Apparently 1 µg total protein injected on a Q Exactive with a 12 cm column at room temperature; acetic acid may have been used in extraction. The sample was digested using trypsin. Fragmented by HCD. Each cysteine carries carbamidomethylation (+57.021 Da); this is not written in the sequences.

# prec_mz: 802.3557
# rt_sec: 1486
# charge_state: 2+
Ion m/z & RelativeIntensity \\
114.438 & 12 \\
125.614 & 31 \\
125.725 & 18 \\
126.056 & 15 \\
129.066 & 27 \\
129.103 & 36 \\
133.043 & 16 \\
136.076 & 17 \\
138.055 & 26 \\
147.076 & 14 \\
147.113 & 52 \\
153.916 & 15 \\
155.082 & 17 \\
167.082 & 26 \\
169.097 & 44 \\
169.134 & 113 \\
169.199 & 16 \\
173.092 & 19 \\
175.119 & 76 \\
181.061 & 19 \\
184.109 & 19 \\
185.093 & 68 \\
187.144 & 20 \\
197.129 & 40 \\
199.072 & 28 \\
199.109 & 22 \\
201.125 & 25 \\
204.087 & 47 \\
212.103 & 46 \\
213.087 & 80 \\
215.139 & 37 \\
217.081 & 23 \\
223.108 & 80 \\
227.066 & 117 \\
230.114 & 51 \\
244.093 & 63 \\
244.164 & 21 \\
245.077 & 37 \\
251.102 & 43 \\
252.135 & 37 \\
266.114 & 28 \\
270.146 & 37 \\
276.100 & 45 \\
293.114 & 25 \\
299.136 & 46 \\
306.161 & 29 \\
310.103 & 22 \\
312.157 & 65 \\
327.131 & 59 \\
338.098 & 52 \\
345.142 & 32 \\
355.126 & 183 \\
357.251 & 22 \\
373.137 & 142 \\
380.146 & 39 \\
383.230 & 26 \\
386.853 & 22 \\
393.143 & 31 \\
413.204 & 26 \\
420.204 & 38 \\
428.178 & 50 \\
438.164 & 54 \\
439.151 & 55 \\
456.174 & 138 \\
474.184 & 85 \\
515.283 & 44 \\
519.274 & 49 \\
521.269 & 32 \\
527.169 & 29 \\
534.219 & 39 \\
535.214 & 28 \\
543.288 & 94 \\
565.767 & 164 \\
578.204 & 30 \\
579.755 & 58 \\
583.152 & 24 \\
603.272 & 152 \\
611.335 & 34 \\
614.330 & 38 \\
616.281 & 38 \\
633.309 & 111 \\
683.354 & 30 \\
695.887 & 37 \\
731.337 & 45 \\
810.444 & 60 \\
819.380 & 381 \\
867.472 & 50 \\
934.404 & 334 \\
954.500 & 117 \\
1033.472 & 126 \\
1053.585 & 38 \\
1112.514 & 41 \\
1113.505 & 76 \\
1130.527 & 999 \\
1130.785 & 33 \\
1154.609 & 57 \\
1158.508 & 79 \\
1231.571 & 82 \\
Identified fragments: 169.13 (int. PV-CO) | 175.12 (y1) | 197.13 (int. PV) | 199.11 (int. TP) | 212.10 (int. QT-H2O) | 217.08 (a2) | 227.07 (b2-H2O) | 230.11 (int. QT) | 244.09 (int. DQ) | 245.08 (b2) | 306.16 (y2) | 312.16 (int. PVD) | 345.14 (a3) | 355.13 (b3-H2O) | 373.14 (b3) | 413.20 (int. TPVD) | 420.20 (y3) | 456.17 (b4-H2O) | 474.18 (b4) | 519.27 (y4) | 565.77 (y10^2) | 616.28 (y11^2) | 633.31 (y5) | 819.38 (y7) | 934.40 (y8) | 1033.47 (y9) | 1112.51 (y10-H2O) | 1113.51 (y10-NH3) | 1130.53 (y10) | 1231.57 (y11)
Candidate: EDQTPVDGENVNMR (very strong)
Modified residues: none | Molecular formula: C63H102N20O27S | Theoretical neutral mass: 1602.6944 Da | Precursor mass error: +1.5 ppm | Intensity explained: 58% | Cleavages seen: 11 of 13 | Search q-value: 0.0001 | Observed mass: 1602.697 Da | Order not fixed by the main ion series: E1-D2, G8-E9